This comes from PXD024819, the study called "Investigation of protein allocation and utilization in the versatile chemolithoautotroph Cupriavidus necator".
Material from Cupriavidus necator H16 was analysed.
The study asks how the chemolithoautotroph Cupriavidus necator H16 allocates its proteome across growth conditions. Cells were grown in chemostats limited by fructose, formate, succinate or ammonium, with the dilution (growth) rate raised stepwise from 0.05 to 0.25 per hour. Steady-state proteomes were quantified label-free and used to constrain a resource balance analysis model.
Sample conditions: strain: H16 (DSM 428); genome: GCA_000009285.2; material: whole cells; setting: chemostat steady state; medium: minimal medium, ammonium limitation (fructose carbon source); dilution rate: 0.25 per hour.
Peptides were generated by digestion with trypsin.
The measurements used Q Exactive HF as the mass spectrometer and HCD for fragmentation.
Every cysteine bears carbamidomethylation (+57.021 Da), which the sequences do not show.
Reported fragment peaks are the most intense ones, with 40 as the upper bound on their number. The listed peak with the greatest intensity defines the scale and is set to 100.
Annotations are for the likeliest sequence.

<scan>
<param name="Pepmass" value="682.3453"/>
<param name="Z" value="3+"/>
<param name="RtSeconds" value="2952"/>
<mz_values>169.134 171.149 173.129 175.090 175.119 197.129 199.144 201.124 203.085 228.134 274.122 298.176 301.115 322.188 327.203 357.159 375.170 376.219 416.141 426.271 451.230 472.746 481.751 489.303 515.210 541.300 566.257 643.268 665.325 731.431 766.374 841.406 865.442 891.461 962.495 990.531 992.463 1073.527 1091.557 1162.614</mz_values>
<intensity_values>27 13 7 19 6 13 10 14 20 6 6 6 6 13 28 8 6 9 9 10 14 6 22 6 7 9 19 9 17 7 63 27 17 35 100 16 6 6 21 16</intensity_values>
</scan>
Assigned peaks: 175.119 [y1], 322.188 [y2], 451.230 [y3], 566.257 [y4], 665.325 [y5], 766.374 [y6], 865.442 [y7], 962.495 [y8], 481.751 [y8++], 199.144 [b2], 327.203 [b3], 426.271 [b4], 541.300 [b5], 841.406 [b8], 472.746 [y8-H2O++], 1073.527 [y9-H2O], 171.149 [a2], 169.134 [int PV-CO], 173.129 [int VT-CO], 197.129 [int PV], 201.124 [int VT], 228.134 [int VQ], 298.176 [int PVT], 301.115 [int DGQ], 416.141 [int DGQD]
Plausible peptides:
* VVQVDGQDIEPVTVDEFR - secure, 99%
Mods: none | Elemental formula: C89H141N23O32 | Calculated monoisotopic mass: 2044.0113 Da | Precursor mass error: +1.4 ppm | Matched intensity: 71% | Taxon: Cupriavidus necator | Precursor neutral mass: 2044.014 Da | Residues whose order the peaks leave open: G6-D8, I9-E10